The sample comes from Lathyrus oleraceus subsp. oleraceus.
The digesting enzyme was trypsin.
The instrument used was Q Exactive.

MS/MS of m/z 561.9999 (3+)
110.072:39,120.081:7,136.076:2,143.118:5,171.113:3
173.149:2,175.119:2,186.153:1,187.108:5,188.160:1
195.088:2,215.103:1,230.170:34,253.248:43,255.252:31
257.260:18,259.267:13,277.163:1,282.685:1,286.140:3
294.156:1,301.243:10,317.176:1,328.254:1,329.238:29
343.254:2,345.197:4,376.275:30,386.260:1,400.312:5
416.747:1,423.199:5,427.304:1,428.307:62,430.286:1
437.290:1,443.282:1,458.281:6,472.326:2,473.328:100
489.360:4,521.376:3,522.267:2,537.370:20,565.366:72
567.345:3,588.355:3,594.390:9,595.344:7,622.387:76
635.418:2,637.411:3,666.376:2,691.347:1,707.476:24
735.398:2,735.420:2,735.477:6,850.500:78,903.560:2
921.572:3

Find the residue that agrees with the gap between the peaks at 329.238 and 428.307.
The spacing of 99.069 matches valine (V), whose residue mass is 99.068.

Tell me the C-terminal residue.
Lysine, K.

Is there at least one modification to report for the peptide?
Yes, it bears a TMT 6/10/11-plex tag on the N-terminus and a TMT 6/10/11-plex tag on K11.

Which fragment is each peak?
376.275 is y1 +K(tmt) | 473.328 is y2 +P | 588.355 is y3 +D | 735.420 is y4 +F | 329.238 is b1 +(tmt)-V | 428.307 is b2 +V | 565.366 is b3 +H | 622.387 is b4 +G | 735.477 is b5 +I | 850.500 is b6 +D | 416.747 is b6-H2O 2+ | 301.243 is a1 | 400.312 is a2 | 537.370 is a3 | 594.390 is a4 | 707.476 is a5 | 143.118 is GI-CO internal | 171.113 is GI internal | 187.108 is DV-CO internal | 195.088 is HG internal | 215.103 is DV internal | 286.140 is GID internal | 294.156 is VHG internal | 423.199 is HGID internal | 110.072 is immonium H | 120.081 is immonium F | 230.170 is cleaved tag

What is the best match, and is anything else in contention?
(tmt)-VVHGIDVFDPK(tmt)
Probability correct: 0.99

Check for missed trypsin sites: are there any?
The peptide contains none.

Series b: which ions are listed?
b1, b2, b3, b4, b5 and b6.